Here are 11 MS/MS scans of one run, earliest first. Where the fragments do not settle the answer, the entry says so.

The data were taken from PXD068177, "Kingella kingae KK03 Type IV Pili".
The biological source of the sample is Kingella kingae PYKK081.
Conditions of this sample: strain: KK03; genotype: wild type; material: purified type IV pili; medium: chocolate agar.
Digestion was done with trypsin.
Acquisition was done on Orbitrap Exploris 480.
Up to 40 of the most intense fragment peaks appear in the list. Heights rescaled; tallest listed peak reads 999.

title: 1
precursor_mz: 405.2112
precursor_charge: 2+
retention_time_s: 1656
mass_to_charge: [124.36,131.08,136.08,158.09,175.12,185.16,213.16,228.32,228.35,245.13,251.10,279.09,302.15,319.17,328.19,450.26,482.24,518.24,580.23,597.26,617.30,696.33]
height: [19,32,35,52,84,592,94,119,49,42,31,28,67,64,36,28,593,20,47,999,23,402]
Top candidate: LGFTTDR
Match probability: 25%
Competing matches: none of these (prob. 75%)
Explained peaks: 175.12 [y1], 696.33 [y6], 158.09 [y1-NH3], 617.30 [b6-H2O]

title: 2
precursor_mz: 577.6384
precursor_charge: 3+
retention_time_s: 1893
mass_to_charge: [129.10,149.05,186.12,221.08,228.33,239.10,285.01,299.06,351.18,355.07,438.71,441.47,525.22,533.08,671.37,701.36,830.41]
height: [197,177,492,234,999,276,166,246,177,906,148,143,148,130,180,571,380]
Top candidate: unassigned

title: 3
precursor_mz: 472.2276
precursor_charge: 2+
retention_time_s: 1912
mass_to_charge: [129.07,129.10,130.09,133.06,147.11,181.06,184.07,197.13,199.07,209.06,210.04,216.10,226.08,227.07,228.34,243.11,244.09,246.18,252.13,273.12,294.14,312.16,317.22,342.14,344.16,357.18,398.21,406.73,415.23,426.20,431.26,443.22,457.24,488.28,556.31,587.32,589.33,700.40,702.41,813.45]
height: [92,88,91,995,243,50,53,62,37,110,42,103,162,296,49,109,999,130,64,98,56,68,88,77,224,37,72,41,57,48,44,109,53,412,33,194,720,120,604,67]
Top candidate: unidentified

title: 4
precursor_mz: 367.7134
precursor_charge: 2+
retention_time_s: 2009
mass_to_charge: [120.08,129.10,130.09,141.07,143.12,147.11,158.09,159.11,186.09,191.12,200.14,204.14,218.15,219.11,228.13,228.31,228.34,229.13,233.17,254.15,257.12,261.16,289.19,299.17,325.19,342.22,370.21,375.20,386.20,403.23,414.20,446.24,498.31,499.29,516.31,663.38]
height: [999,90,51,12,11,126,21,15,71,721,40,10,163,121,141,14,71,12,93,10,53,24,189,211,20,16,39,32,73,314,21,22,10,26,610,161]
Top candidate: AFINAAK
Match probability: 95%
Competing matches: n/a
Elemental formula: C34H55N9O9; Calculated monoisotopic mass: 733.4123 Da; Precursor mass error: -0.0 ppm; Source protein: Excinuclease ATPase subunit (NCTC10529_01492, A0AAX2J4B3); Location: 113-119; Species: Kingella kingae; Order not shown by the fragments: none
Explained peaks: 147.11 [y1], 218.15 [y2], 289.19 [y3], 403.23 [y4], 516.31 [y5], 663.38 [y6], 219.11 [b2], 446.24 [b4], 129.10 [y1-H2O], 130.09 [y1-NH3], 200.14 [y2-H2O], 386.20 [y4-NH3], 499.29 [y5-NH3], 191.12 [a2], 158.09 [int(NA-CO)], 186.09 [int(NA)], 228.13 [int(IN)], 233.17 [int(FI-CO)], 257.12 [int(NAA)], 261.16 [int(FI)], 299.17 [int(INA)], 370.21 [int(INAA)], 375.20 [int(FIN)], 120.08 [immonium F]

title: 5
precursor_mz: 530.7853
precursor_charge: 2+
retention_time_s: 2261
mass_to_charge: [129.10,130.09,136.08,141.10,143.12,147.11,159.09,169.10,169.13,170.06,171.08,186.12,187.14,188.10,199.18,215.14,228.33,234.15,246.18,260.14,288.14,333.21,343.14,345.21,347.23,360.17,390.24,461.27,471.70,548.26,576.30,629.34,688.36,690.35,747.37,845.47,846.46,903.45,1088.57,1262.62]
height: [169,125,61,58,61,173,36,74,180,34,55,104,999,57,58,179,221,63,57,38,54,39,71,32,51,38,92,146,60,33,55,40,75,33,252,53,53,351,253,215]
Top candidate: NTDGNIVISK
Match probability: 80%
Competing matches: none of these (prob. 20%)
Explained peaks: 147.11 [y1], 234.15 [y2], 347.23 [y3], 845.47 [y8], 129.10 [y1-H2O], 130.09 [y1-NH3], 188.10 [a2]

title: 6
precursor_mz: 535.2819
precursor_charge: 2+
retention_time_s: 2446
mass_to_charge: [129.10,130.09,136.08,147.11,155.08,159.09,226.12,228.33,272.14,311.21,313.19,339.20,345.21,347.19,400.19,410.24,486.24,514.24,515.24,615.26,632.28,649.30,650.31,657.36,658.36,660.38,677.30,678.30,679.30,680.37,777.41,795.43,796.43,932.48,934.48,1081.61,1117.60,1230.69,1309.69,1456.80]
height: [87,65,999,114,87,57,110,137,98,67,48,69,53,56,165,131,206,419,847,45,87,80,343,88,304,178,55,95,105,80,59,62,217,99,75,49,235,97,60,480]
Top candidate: no reliable match

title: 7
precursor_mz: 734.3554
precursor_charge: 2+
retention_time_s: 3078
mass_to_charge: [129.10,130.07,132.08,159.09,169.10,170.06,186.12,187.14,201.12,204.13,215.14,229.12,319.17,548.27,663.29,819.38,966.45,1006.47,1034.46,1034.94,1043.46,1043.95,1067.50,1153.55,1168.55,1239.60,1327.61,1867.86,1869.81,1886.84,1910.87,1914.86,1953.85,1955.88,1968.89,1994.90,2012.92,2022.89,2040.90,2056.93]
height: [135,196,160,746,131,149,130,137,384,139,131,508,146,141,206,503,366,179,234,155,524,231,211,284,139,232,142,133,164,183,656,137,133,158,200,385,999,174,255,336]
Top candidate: no peptide assigned

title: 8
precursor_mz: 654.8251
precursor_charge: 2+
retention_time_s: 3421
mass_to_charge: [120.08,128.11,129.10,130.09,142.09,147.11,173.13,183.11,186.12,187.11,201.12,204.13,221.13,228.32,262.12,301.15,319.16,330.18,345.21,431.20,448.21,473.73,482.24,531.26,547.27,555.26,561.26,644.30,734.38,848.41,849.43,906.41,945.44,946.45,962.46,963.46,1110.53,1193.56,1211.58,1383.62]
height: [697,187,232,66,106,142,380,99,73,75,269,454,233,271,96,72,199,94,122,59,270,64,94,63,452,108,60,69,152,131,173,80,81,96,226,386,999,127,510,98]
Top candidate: none found

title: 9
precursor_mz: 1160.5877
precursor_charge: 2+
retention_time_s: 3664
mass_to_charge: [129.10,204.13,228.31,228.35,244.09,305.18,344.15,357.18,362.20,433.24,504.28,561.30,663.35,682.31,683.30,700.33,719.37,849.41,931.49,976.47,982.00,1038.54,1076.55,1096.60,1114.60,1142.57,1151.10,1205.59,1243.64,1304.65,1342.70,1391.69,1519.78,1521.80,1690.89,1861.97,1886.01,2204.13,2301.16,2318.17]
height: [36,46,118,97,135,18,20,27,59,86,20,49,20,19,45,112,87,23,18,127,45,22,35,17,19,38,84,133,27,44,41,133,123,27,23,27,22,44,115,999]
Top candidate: AYAHASYITVNISSPNTQNLR
Match probability: 60%
Competing matches: none of these (prob. 40%)
Explained peaks: 1243.64 [y11], 1342.70 [y12], 1304.65 [b12], 1391.69 [b13], 663.35 [y12-NH3++]
Likely co-fragmented peptide: DQITGNAVKSVEVGAEGTGAAGTGK (2+), giving 204.13 [y2], 244.09 [b2], 305.18 [y3], 357.18 [b3], 362.20 [y4], 433.24 [y5], 561.30 [y7], 719.37 [y9], 976.47 [y12]

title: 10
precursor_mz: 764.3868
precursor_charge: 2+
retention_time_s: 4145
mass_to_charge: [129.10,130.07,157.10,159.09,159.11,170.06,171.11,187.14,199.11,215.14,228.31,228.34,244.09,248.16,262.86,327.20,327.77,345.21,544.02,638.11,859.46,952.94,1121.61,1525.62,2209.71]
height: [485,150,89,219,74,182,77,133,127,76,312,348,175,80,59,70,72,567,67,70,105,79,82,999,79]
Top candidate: unknown

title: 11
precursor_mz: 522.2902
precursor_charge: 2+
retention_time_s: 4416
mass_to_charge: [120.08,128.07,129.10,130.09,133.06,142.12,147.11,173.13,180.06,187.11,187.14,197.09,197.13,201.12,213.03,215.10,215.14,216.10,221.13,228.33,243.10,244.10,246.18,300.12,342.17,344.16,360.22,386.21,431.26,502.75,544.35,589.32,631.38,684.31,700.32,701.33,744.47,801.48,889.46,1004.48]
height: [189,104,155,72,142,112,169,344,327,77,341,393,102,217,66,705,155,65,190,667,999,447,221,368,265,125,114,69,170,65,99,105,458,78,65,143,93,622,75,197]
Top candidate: no confident match